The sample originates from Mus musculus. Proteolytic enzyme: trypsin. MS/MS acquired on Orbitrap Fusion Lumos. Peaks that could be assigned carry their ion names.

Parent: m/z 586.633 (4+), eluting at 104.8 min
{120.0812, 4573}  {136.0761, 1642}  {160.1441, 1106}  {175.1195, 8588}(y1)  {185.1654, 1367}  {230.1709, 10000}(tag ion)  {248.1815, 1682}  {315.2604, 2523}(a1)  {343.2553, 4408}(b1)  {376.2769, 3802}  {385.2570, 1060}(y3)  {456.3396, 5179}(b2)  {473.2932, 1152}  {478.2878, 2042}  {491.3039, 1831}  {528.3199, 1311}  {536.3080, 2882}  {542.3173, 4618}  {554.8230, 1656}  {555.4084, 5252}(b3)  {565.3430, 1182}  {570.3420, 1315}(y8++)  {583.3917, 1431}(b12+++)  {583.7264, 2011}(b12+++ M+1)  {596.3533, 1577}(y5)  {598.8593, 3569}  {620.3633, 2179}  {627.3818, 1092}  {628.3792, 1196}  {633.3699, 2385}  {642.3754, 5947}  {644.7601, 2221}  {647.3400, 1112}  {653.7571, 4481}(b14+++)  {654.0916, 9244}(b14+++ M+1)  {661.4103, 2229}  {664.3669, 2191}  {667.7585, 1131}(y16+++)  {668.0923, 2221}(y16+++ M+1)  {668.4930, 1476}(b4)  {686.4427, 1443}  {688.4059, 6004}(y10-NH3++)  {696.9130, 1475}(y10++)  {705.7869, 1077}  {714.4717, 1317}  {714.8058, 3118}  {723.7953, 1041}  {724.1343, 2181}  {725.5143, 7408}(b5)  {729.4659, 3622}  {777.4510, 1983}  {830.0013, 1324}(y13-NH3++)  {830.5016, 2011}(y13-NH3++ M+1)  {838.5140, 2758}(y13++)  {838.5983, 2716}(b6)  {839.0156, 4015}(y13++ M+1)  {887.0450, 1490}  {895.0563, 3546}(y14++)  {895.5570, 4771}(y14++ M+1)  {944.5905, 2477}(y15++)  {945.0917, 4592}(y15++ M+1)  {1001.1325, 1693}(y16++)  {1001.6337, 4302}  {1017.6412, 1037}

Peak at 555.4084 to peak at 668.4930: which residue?
The gap equals 113.0846 and corresponds to leucine or isoleucine (L/I), which has a residue mass of 113.0841.

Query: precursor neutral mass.
That works out to 2342.503 Da: (m/z − 1.00728) × 4.

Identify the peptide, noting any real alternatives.
* (+229.16)-IIVLGLLPRGEK(+229.16)PNPLR	99%

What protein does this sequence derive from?
Platelet-activating factor acetylhydrolase IB subunit alpha2 (Pafah1b2, Q61206), residues 134 to 150.